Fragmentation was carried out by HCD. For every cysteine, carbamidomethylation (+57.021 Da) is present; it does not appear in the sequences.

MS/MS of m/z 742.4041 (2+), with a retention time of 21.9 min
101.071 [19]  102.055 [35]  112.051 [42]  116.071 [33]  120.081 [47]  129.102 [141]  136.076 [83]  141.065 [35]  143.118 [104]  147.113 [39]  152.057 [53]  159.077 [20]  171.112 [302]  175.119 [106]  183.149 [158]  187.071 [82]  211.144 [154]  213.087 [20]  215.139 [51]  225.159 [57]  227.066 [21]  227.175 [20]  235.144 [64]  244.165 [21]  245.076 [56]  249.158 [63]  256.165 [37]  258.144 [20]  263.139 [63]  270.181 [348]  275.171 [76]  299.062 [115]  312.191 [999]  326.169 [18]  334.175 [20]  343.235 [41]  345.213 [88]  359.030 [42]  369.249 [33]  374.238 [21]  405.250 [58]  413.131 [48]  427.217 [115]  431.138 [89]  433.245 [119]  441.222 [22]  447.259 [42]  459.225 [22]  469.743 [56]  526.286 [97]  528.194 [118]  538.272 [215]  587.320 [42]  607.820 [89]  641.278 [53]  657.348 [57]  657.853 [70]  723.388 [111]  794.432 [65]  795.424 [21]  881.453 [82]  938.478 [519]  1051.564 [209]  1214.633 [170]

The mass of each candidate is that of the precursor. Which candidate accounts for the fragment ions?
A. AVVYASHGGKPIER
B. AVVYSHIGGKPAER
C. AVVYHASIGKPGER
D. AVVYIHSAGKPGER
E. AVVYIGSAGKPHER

Answer E: AVVYIGSAGKPHER. Per candidate, the matched b and y ions number 10 for A, 9 for B, 9 for C, 11 for D and 16 for E.

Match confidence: secure
Peak identities: y(9) at 938.48; b(3) at 270.18; b(2) at 171.11; y(4) at 538.27; y(10) at 1051.56; y(11) at 1214.63; b(4) at 433.25; y(6) at 723.39; y(1) at 175.12; a(2) at 143.12; y(10)^2 at 526.29; y(11)^2 at 607.82; Y immonium at 136.08; y(8) at 881.45; y(12)^2 iso1 at 657.85; y(7) at 794.43; int. VY-CO at 235.14; int. VY at 263.14; a(4) at 405.25; y(12)^2 at 657.35; y(9)^2 at 469.74; E immonium at 102.06; int. SA-H2O at 141.07; y(3) at 441.22; int. IGS at 258.14; int. SA at 159.08; int. YIG at 334.18